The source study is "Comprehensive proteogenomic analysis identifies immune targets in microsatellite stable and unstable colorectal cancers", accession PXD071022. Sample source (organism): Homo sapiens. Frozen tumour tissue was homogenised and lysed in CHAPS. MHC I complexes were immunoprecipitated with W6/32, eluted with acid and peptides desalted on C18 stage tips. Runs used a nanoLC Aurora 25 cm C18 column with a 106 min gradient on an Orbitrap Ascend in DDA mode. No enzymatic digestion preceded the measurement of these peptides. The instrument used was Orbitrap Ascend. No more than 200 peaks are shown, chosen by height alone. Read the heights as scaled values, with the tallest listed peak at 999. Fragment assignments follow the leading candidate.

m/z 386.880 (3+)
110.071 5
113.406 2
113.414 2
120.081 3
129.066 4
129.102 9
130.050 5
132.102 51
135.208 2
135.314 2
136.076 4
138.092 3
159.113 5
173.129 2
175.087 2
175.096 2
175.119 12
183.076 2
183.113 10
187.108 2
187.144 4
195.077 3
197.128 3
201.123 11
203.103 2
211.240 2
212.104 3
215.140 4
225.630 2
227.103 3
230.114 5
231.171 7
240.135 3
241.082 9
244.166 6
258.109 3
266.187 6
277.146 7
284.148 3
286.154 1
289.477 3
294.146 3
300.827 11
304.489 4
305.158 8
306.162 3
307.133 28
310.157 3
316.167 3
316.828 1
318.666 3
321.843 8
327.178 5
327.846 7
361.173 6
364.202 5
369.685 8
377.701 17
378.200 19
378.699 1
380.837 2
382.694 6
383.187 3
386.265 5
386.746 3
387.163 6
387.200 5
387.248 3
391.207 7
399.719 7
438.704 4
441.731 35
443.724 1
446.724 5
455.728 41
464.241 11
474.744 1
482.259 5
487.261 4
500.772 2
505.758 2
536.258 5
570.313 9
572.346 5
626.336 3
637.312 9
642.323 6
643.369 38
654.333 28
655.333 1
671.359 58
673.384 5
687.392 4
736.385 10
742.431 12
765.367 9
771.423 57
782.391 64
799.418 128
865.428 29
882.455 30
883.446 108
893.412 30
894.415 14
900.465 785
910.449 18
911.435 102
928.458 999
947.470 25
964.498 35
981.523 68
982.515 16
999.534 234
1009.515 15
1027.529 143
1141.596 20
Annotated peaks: {"132.10": "y(1)", "231.17": "y(2)", "258.11": "b(2)", "570.31": "b(4)", "671.36": "b(5)", "799.42": "b(6)", "928.46": "b(7)", "1027.53": "b(8)", "241.08": "b(2)-17", "277.15": "b(4)-17^2+", "654.33": "b(5)-17", "327.18": "b(5)-18^2+", "782.39": "b(6)-17", "391.21": "b(6)-18^2+", "910.45": "b(7)-18", "911.44": "b(7)-17", "455.73": "b(7)-18^2+", "1009.52": "b(8)-18", "505.76": "b(8)-17^2+", "230.11": "a(2)", "643.37": "a(5)", "771.42": "a(6)", "900.47": "a(7)", "999.53": "a(8)", "655.33": "b(5)-17 isotope"}
Assignment: QERRTQEVL (prob. 99%)
Monoisotopic mass: 1157.6153 Da
Share of listed intensity explained: 77%
Backbone bonds with an ion: 6 of 8
Protein match: A-kinase anchor protein 12 (AKAP12, Q02952)